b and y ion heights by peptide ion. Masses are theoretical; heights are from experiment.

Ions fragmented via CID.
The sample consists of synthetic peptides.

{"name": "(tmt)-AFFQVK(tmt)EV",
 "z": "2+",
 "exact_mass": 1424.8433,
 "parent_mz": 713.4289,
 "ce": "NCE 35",
 "MZ": [301.207,448.276,489.795,590.368,595.344,604.387,654.889,703.455,723.403,822.471,831.514,978.582,1125.651,1179.729],
 "I": [2333,2333,111,6000,2333,3776,9999,3110,1999,2110,1666,3444,3776,222],
 "assignment": ["b1","b2","y6²⁺","b6²⁺","b3","y3","b7²⁺","y4","b4","b5","y5","y6","y7","b6"]}

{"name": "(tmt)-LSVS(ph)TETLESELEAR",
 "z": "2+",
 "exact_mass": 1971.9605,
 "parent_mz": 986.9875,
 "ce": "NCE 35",
 "MZ": [343.254,375.199,417.204,430.286,473.746,488.283,529.355,588.791,617.325,639.315,696.353,704.357,722.814,772.348,797.401,815.864,833.400,926.443,946.484,1027.491,1047.532,1140.575,1176.574,1269.618,1277.622,1356.650,1444.620,1485.692,1543.689,1598.776,1630.721,1727.819,1798.856],
 "I": [1899,300,100,1700,1700,1600,2099,200,500,200,300,3300,200,800,1000,1100,1800,3200,9999,600,3100,500,1300,1300,3701,400,1300,400,300,400,1300,500,600],
 "assignment": ["b1","y3","y7²⁺","b2","y8²⁺","y4","b3","y10²⁺","y5","y11²⁺","b4","y6","y12²⁺","y13²⁺","b5","y14²⁺","y7","b6","y8","b7","y9","b8","y10","b9","y11","b10","y12","b11","y13","b12","y14","b13","b14"]}

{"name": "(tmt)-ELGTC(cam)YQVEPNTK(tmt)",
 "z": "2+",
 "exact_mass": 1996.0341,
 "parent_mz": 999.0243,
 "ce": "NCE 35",
 "MZ": [359.213,376.276,472.297,477.323,529.318,591.366,630.366,688.419,790.397,817.462,916.530,953.460,1044.589,1081.519,1180.587,1207.652,1309.630,1367.683,1468.730,1520.725,1525.752,1621.773,1638.836],
 "I": [700,800,800,900,600,300,500,9999,1100,2600,1600,1999,700,3100,2900,1000,6699,700,300,500,800,400,600],
 "assignment": ["b1","y1","b2","y2","b3","y3","b4","y4","b5","y5","y6","b6","y7","b7","b8","y8","b9","y9","y10","b11","y11","b12","y12"]}

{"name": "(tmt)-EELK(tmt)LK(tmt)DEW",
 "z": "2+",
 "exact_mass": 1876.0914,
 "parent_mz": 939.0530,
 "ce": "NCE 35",
 "MZ": [359.213,488.255,695.429,714.973,759.950,772.487,806.425,837.008,919.509,958.597,1071.681,1276.767,1389.851,1518.893],
 "I": [200,200,600,700,500,9999,400,2099,400,400,300,300,400,200],
 "assignment": ["b1","b2","y7²⁺","b6²⁺","y8²⁺","b7²⁺","y4","b8²⁺","y5","b4","b5","y6","y7","y8"]}

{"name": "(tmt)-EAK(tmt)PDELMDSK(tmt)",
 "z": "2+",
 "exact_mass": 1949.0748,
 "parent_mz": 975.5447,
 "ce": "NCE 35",
 "MZ": [359.213,376.276,430.250,463.308,500.297,564.819,578.335,686.881,709.375,744.394,760.923,787.508,822.459,884.561,951.502,999.588,1066.529,1128.630,1163.582,1241.714,1372.755,1487.782,1574.814],
 "I": [500,600,700,9999,600,500,600,200,600,2099,1400,5898,1100,200,3899,4499,200,900,3300,300,200,1999,100],
 "assignment": ["b1","y1","b2","y2","b5²⁺","b6²⁺","y3","b8²⁺","y4","b9²⁺","y9²⁺","b3","y5","b4","y6","b5","y7","b6","y8","b7","b8","b9","b10"]}

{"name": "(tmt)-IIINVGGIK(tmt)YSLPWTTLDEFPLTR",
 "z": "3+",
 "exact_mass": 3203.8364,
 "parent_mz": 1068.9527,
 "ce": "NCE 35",
 "MZ": [343.254,456.338,486.303,495.766,546.290,569.422,596.814,633.372,683.465,689.854,738.380,762.414,765.495,782.534,794.922,809.011,838.438,839.555,865.553,877.441,896.577,914.079,919.970,990.525,1007.119,1009.661,1057.643,1091.573,1098.599,1108.166,1155.141,1164.708,1183.651,1192.621,1212.162,1222.222,1261.696,1286.743,1318.718,1360.277,1366.919,1375.260,1378.700,1431.802,1465.346,1475.753,1515.870,1588.837,1617.014,1675.869,1730.098,1838.932],
 "I": [1500,1300,200,100,200,1200,100,2099,2900,400,400,4799,1999,2600,500,3000,600,1400,9999,1200,800,1400,600,1400,1200,1999,1200,900,1400,1200,700,100,400,1100,3000,3100,700,2600,1300,1000,1200,3200,600,4899,400,7997,800,1000,400,1200,1100,600],
 "assignment": ["b1","b2","y4","y8²⁺","y9²⁺","b3","y10²⁺","y5","b4","y11²⁺","y12²⁺","y6","b10²⁺","b5","y13²⁺","b11²⁺","y14²⁺","b6","b12²⁺","y7","b7","b13²⁺","y15²⁺","y8","b14²⁺","b8","b15²⁺","y9","y16²⁺","b16²⁺","y17²⁺","b17²⁺","y18²⁺","y10","y19²⁺","b18²⁺","y20²⁺","b19²⁺","y21²⁺","b20²⁺","b9","y22²⁺","y11","y23²⁺","b22²⁺","y12","b23²⁺","y13","b11","y14","b12","y15"]}

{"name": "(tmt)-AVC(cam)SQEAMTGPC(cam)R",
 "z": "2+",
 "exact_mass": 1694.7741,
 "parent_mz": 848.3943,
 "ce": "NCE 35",
 "MZ": [301.207,400.276,432.202,489.224,560.306,568.745,590.271,647.338,721.312,775.397,792.349,904.440,921.392,975.477,1049.450,1106.517,1136.482,1207.565,1264.586,1296.513,1361.639,1395.581,1521.670],
 "I": [4460,4152,1999,3230,3230,154,3230,2153,2614,3383,9999,8769,2614,6767,1846,5844,5385,4460,2614,8612,154,6459,1384],
 "assignment": ["b1","b2","y3","y4","b3","y10²⁺","y5","b4","y6","b5","y7","b6","y8","b7","y9","b8","y10","b9","b10","y11","b11","y12","b12"]}

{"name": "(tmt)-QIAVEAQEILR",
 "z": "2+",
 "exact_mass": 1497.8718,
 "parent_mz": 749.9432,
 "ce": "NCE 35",
 "MZ": [288.203,329.698,358.229,401.287,471.313,514.790,530.330,542.350,571.332,641.418,658.388,729.425,770.461,841.498,858.468,957.536,969.557,1028.573,1098.599,1141.658,1211.683,1324.767],
 "I": [300,300,7699,2400,4899,400,600,6000,100,5200,800,7499,6401,2300,4199,4399,1300,9999,4399,9101,2300,2099],
 "assignment": ["y2","y5²⁺","b1","y3","b2","y9²⁺","y4","b3","y10²⁺","b4","y5","y6","b5","b6","y7","y8","b7","y9","b8","y10","b9","b10"]}

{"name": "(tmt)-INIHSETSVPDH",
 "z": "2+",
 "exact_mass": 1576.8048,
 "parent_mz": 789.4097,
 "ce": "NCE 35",
 "MZ": [271.104,343.254,368.156,457.297,462.261,467.225,504.723,512.785,554.257,556.301,570.381,605.835,618.286,654.361,655.305,707.440,711.875,794.472,871.379,923.515,1008.438,1024.562,1111.594,1210.663,1235.565,1422.743],
 "I": [300,300,7997,400,300,300,300,1000,300,700,800,800,200,300,800,1500,3701,100,500,1400,400,700,1300,9999,300,1800],
 "assignment": ["y2","b1","y3","b2","b6²⁺","y4","y9²⁺","b7²⁺","y5","b8²⁺","b3","b9²⁺","y11²⁺","b10²⁺","y6","b4","b11²⁺","b5","y8","b6","y9","b7","b8","b9","y11","b11"]}

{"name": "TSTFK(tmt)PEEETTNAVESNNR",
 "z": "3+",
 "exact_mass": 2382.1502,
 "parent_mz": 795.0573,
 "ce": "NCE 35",
 "MZ": [289.162,359.678,397.734,403.205,437.203,446.260,452.218,490.237,502.741,510.782,575.303,617.787,619.279,639.824,682.308,690.348,718.348,740.872,746.829,797.894,833.412,882.946,891.514,903.428,947.468,973.984,990.984,1004.476,1020.556,1048.005,1098.042,1105.026,1105.523,1141.559,1149.599,1234.566,1278.641,1363.608,1379.689,1480.737,1589.704],
 "I": [600,200,1200,800,200,100,200,5800,300,300,900,800,9999,1600,500,3000,8398,4199,1200,100,7699,4199,200,5097,2600,1200,500,2700,700,1700,1100,400,2800,100,400,1100,600,600,400,200,1300],
 "assignment": ["y2","y6²⁺","b5²⁺","y3","b4","b6²⁺","y8²⁺","y4","y9²⁺","b7²⁺","b8²⁺","y11²⁺","y5","b9²⁺","y12²⁺","b10²⁺","y6","b11²⁺","y13²⁺","b12²⁺","b13²⁺","b14²⁺","b6","y8","b15²⁺","y15²⁺","b16²⁺","y9","b7","b17²⁺","y17²⁺","b18²⁺","y10","y18²⁺","b8","y11","b9","y12","b10","b11","y14"]}